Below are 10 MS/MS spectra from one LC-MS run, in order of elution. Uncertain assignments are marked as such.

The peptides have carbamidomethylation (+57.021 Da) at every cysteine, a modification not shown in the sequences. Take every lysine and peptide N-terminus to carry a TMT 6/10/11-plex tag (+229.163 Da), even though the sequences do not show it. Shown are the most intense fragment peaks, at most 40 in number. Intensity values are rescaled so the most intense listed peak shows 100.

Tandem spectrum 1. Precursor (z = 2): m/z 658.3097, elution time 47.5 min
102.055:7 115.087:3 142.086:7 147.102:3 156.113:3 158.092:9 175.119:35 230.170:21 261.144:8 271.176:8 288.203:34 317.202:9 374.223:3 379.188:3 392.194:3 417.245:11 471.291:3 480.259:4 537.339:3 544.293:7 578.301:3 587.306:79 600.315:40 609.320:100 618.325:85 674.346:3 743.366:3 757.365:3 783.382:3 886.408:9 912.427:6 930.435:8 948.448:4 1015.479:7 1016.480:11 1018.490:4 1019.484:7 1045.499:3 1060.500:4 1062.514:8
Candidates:
  SGTS(ph)QEELR: 0.80
  SGT(ph)SQEELR: 0.20
Too few site-determining ions to place the modification firmly.
Annotated peaks for the leading candidate:
175.12 → y1
288.20 → y2
417.25 → y3
674.35 → y5
317.20 → b1
374.22 → b2
158.09 → y1-17
271.18 → y2-17
743.37 → y6-98
544.29 → b4-98
930.44 → b7-98
609.32 → parent-98(2+)
102.06 → immonium E
230.17 → intact tag

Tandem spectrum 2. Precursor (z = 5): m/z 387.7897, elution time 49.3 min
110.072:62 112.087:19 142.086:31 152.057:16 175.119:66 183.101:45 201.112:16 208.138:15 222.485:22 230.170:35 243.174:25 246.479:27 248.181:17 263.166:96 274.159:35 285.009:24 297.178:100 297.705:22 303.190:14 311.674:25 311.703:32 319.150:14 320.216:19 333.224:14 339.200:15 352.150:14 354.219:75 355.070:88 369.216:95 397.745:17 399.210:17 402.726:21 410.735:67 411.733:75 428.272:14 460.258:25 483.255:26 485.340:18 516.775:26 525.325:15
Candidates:
  VRHDT(ph)PDLS(ph)PPRR: 0.99
Annotated peaks:
175.12 → y1
428.27 → y3
525.33 → y4
263.17 → y4(2+)
485.34 → b2
243.17 → b2(2+)
311.70 → b3(2+)
208.14 → b3(3+)
369.22 → b4(2+)
246.48 → b4(3+)
354.22 → y6-98(2+)
411.73 → y7-98(2+)
460.26 → y8-98(2+)
303.19 → b3-17(2+)
410.74 → b5-98(2+)
516.78 → b7-98(2+)
110.07 → immonium H
112.09 → immonium R-17
230.17 → intact tag

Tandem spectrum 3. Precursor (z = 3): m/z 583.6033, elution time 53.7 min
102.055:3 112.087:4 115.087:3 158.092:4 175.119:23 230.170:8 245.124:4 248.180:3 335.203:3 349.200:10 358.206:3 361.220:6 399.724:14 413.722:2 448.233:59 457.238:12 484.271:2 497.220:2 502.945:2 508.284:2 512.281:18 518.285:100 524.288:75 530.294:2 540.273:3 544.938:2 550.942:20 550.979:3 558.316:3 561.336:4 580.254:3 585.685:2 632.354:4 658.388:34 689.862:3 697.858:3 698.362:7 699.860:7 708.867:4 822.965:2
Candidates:
  QGS(ph)GRES(ph)PSLVSR: 0.99
Annotated peaks:
175.12 → y1
361.22 → y3
561.34 → y5
658.39 → y6
158.09 → y1-17
245.12 → y2-17
484.27 → b3-98
349.20 → b5-98(2+)
413.72 → b6-98(2+)
497.22 → b7-98(2+)
550.94 → parent-98(3+)
102.06 → immonium E
112.09 → immonium R-17
230.17 → intact tag

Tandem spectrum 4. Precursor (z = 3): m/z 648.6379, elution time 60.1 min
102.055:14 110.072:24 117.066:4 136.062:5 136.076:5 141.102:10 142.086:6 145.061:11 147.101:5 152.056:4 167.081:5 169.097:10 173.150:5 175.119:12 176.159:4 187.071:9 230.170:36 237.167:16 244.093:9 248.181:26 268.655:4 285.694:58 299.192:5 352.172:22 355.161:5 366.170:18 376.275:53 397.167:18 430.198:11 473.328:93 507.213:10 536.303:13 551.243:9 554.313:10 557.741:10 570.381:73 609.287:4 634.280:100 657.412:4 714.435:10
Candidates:
  S(ph)PGT(ph)PAGEGSGSPPK: 0.98
Annotated peaks:
376.28 → y1
473.33 → y2
237.17 → y2(2+)
570.38 → y3
285.69 → y3(2+)
657.41 → y4
714.44 → y5
397.17 → b1
551.24 → b3
634.28 → b4-98
117.07 → int GS-28
141.10 → int PA-28
145.06 → int GS
169.10 → int PA
187.07 → int GE
244.09 → int GEG
355.16 → int PAGE
102.06 → immonium E
230.17 → intact tag

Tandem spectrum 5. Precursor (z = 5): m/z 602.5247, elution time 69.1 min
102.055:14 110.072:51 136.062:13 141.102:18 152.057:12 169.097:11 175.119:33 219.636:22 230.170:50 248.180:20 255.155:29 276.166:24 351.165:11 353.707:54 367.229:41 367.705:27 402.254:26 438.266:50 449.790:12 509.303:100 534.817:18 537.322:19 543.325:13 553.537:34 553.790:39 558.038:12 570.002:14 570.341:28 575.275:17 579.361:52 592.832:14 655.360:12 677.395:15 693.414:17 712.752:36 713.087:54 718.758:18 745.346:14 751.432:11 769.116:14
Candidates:
  HAAPAPS(ph)AKSS(ph)PSKHQPPPIR: 0.40
  HAAPAPSAKS(ph)S(ph)PSKHQPPPIR: 0.30
  HAAPAPS(ph)AKS(ph)SPSKHQPPPIR: 0.10
Too few site-determining ions to place the modification firmly.
Annotated peaks for the leading candidate:
175.12 → y1
579.36 → y5
693.41 → y10(2+)
367.23 → b1
438.27 → b2
219.64 → b2(2+)
509.30 → b3
255.16 → b3(2+)
677.40 → b5
110.07 → immonium H
230.17 → intact tag

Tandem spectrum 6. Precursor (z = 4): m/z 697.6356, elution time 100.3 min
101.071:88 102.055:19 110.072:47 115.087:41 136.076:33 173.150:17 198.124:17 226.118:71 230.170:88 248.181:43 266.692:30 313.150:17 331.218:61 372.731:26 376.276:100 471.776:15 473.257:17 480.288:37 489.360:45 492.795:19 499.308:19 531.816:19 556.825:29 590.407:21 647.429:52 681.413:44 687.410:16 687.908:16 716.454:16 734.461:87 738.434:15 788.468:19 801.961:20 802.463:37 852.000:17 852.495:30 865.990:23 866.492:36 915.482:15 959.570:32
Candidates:
  TPALS(ph)PQRPLTTQQPQSGTLK: 0.99
Annotated peaks:
376.28 → y1
489.36 → y2
590.41 → y3
647.43 → y4
734.46 → y5
959.57 → y7
480.29 → y7(2+)
331.22 → b1
499.31 → b3
716.45 → y5-18
471.78 → y7-17(2+)
681.41 → b5-98
531.82 → b8-98(2+)
687.41 → b11-98(2+)
801.96 → b13-98(2+)
865.99 → b14-98(2+)
198.12 → int PQ-28
226.12 → int PQ
313.15 → int PQS
101.07 → immonium Q
230.17 → intact tag
687.91 → b11-98(2+) iso1
802.46 → b13-98(2+) iso1
866.49 → b14-98(2+) iso1

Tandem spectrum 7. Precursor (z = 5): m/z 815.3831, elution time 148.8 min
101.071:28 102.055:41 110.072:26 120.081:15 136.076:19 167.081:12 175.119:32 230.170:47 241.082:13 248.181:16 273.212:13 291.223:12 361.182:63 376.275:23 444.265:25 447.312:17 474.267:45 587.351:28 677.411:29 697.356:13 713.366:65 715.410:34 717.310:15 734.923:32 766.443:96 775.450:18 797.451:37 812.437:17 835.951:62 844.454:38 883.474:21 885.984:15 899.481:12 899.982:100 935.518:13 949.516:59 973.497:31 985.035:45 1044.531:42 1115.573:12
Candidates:
  VDGPDVALKDSDQVAQS(ph)DGEES(ph)PAAEEQLLGER: 0.99
Annotated peaks:
175.12 → y1
361.18 → y3
474.27 → y4
587.35 → y5
715.41 → y6
844.45 → y7
973.50 → y8
1044.53 → y9
1115.57 → y10
444.27 → b2
713.37 → b5
812.44 → b6
883.47 → b7
677.41 → b9(2+)
734.92 → b10(2+)
835.95 → b12(2+)
899.98 → b13(2+)
949.52 → b14(2+)
985.04 → b15(2+)
101.07 → immonium Q
102.06 → immonium E
230.17 → intact tag

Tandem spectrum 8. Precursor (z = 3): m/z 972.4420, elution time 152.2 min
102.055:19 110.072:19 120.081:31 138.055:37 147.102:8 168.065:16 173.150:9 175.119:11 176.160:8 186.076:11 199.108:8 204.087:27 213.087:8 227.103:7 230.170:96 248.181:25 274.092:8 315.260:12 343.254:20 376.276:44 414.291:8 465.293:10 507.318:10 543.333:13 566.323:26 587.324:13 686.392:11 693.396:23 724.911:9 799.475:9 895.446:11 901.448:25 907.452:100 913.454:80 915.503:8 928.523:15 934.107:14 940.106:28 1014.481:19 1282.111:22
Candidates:
  IAELEEERS(ph)QGSTS(ph)NSDWMK: 0.15
  IAELEEERS(ph)QGS(ph)TSNSDWMK: 0.15
  IAELEEERSQGS(ph)TS(ph)NSDWMK: 0.15
  IAELEEERS(ph)QGST(ph)SNSDWMK: 0.10
Too few site-determining ions to place the modification firmly.
Annotated peaks for the leading candidate:
376.28 → y1
507.32 → y2
693.40 → y3
895.45 → y5
343.25 → b1
414.29 → b2
543.33 → b3
315.26 → a1
102.06 → immonium E
230.17 → intact tag

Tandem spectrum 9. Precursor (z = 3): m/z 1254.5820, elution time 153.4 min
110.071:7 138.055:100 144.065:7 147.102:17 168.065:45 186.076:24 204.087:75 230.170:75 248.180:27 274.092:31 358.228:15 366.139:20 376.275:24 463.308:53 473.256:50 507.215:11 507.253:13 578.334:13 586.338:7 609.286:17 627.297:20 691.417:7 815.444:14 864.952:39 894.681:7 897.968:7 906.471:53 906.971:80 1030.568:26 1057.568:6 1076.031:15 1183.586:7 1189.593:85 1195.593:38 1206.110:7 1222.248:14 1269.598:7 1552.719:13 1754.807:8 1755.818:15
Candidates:
  QDITQLEESIRADT(ph)PS(ph)GDEQEPNGALDSK: 0.90
Annotated peaks:
376.28 → y1
463.31 → y2
578.33 → y3
691.42 → y4
1030.57 → y8
358.23 → b1
473.26 → b2
586.34 → b3
815.44 → b5
1057.57 → b7
864.95 → b13(2+)
906.47 → b14-98(2+)
230.17 → intact tag
906.97 → b14-98(2+) iso1

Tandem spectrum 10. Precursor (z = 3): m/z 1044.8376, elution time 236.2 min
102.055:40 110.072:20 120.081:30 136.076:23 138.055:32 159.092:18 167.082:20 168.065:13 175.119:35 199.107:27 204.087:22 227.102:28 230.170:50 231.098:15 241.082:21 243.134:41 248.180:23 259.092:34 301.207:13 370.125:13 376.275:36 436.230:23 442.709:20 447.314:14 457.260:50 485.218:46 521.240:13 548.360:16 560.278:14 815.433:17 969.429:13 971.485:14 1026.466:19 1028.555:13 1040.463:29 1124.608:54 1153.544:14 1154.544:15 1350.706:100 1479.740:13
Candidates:
  ASS(ph)PPYGALEEELEPEPSAFSFLSLR: 0.70
  AS(ph)SPPYGALEEELEPEPSAFSFLSLR: 0.10
  ASSPPY(ph)GALEEELEPEPSAFSFLSLR: 0.10
Too few site-determining ions to place the modification firmly.
Annotated peaks for the leading candidate:
175.12 → y1
1124.61 → y10
1350.71 → y12
1479.74 → y13
301.21 → b1
969.43 → b7
1040.46 → b8
1153.54 → b9
457.26 → b3-98
102.06 → immonium E
120.08 → immonium F
136.08 → immonium Y
230.17 → intact tag
1154.54 → b9 iso1

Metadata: Biological source: Mus musculus. Conditions of this sample: method: TMT labelled, phosphopeptide enrichment, LC-MS/MS. The proteins had been digested by trypsin. Fragmented using HCD.